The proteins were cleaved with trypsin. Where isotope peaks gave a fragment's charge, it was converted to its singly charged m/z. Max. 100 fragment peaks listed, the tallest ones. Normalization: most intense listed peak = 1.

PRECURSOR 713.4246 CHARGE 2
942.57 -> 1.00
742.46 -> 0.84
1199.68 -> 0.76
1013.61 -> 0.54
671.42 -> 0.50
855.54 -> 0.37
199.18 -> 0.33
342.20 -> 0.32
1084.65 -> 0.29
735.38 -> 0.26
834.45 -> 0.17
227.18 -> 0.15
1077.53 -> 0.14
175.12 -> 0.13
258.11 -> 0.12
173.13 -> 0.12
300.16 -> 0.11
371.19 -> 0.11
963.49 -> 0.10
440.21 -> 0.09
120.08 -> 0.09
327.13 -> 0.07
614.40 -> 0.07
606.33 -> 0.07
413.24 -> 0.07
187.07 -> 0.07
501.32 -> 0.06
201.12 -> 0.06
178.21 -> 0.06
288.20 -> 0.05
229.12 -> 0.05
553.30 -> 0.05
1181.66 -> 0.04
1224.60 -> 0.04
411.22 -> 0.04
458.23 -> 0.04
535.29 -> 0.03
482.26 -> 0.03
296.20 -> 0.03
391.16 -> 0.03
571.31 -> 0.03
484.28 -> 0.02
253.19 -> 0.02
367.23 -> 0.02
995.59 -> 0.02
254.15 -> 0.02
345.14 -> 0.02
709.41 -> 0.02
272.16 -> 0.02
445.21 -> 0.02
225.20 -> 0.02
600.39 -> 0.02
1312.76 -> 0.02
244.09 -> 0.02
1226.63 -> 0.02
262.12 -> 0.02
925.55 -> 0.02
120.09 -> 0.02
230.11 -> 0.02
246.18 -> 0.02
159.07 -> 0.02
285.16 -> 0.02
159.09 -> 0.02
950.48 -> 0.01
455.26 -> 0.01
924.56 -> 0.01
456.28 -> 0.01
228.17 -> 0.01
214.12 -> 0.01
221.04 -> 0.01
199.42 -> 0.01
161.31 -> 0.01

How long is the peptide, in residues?
The peptide has 14 residues.

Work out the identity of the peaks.
  175.12 y1
  288.20 y2
  501.32 y4
  614.40 y5
  671.42 y6
  742.46 y7
  855.54 y8
  942.57 y9
  1013.61 y10
  1084.65 y11
  1199.68 y12
  1312.76 y13
  227.18 b2
  342.20 b3
  413.24 b4
  484.28 b5
  571.31 b6
  924.56 y9-H2O
  995.59 y10-H2O
  1181.66 y12-H2O
  553.30 b6-H2O
  199.18 a2
  456.28 a5
  159.07 int. AS
  173.13 int. SI-CO
  187.07 int. DA
  201.12 int. SI
  229.12 int. LD
  254.15 int. ASI-H2O
  258.11 int. DAA
  272.16 int. ASI
  300.16 int. LDA
  345.14 int. DAAS
  371.19 int. LDAA

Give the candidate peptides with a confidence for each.
LLDAASIAGLNVLR
Chance of being right: 99%

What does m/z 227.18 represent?
The signal at m/z 227.18 is annotated b2: the first 2 residues (LL), charge 1+.